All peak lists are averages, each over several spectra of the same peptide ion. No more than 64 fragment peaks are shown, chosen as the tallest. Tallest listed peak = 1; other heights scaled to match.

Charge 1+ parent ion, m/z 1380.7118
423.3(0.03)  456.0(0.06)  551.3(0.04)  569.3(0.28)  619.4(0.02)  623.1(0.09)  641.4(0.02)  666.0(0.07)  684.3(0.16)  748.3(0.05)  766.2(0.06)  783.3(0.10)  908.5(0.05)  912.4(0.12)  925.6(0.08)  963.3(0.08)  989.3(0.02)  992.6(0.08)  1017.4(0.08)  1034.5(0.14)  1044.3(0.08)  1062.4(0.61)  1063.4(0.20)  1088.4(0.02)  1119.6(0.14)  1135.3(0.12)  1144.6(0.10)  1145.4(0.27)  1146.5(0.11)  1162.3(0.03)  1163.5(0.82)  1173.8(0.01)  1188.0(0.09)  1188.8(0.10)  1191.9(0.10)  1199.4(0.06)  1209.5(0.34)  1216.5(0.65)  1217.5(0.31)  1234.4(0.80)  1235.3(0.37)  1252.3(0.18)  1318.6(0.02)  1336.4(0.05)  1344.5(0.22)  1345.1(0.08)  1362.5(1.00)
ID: GNPTVEVDLHTAK [0.99]
Calculated mass: 1379.7045 Da
Share of listed intensity explained: 75%
Fragment ions:
m/z 1362.5: parent-H2O
m/z 1163.5: b11
m/z 1234.4: b12
m/z 1216.5: b12-H2O
m/z 1062.4: b10
m/z 1235.3: b12 iso1
m/z 1209.5: y11
m/z 1217.5: b12-H2O iso1
m/z 569.3: y5
m/z 1145.4: b11-H2O
m/z 1063.4: b10 iso1
m/z 684.3: y6
m/z 1034.5: a10
m/z 912.4: y8
m/z 1146.5: b11-H2O iso1
m/z 783.3: y7
m/z 1044.3: b10-H2O

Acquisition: The analysed material came from Rattus norvegicus. How were the ions fragmented? By CID. Fragment m/z values are accurate only to about 0.5.